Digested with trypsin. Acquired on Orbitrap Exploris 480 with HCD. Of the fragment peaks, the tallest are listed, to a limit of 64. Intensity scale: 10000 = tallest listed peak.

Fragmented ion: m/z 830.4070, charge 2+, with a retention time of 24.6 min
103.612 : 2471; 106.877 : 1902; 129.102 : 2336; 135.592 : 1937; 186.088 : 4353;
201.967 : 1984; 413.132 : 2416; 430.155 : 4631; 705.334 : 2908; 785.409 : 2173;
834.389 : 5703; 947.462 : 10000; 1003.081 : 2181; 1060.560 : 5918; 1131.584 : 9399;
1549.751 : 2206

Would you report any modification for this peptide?
Nope.

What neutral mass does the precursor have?
From (m/z − 1.00728) × 2 we get 1658.799 Da.

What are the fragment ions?
705.334 -> y6 | 834.389 -> y7 | 947.462 -> y8 | 1060.560 -> y9 | 1131.584 -> y10 | 186.088 -> b2 | 430.155 -> b4 | 129.102 -> y1-H2O | 413.132 -> b4-NH3

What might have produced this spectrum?
#1 ANEDVALIEQETAEK [0.99]

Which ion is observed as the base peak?
The peak at m/z 947.462 is the ion y8, which here means the last 8 residues (IEQETAEK), charge 1+.

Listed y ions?
y6, y7, y8, y9 and y10.

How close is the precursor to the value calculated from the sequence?
The calculated m/z is 830.4072, so the error is -0.3 ppm.

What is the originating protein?
V-type ATP synthase subunit E (CPZ25_003365, A0A4P9C4W3), residues 14 to 28.